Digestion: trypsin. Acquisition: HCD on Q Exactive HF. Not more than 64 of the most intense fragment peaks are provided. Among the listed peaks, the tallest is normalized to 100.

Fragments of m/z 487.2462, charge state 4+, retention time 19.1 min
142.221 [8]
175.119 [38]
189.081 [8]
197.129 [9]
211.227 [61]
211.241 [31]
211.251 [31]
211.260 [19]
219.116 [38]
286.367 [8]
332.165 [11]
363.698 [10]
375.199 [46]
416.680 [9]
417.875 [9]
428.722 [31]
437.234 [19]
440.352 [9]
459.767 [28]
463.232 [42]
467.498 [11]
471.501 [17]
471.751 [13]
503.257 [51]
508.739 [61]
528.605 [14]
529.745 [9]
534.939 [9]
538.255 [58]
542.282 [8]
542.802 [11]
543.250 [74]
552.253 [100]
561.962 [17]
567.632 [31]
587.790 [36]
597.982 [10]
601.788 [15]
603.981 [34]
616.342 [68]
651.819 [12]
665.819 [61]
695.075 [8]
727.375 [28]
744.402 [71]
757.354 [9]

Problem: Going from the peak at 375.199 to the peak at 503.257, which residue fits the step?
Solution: A gap of 128.058 fits glutamine (Q), residue mass 128.059.

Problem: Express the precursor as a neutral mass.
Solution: It is 1944.956 Da, since (m/z − 1.00728) × 4 gives that value.

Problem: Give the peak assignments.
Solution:
- 175.119: y1+
- 363.698: y6-H2O++
- 375.199: y3+
- 428.722: b8++
- 503.257: y4+
- 508.739: b9++
- 543.250: b10-H2O++
- 552.253: b10++
- 601.788: b11++
- 616.342: y5+
- 665.819: b12++
- 727.375: y6-NH3+
- 744.402: y6+

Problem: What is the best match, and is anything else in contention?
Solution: RGRQDVSGC(cam)SVQLQAER
Conf.: 0.99

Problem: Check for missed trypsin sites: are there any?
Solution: missed=2; after R1 and R3.

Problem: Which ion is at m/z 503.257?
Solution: m/z 503.257 is labelled y4+, which refers to the last 4 residues (QAER), charge 1+.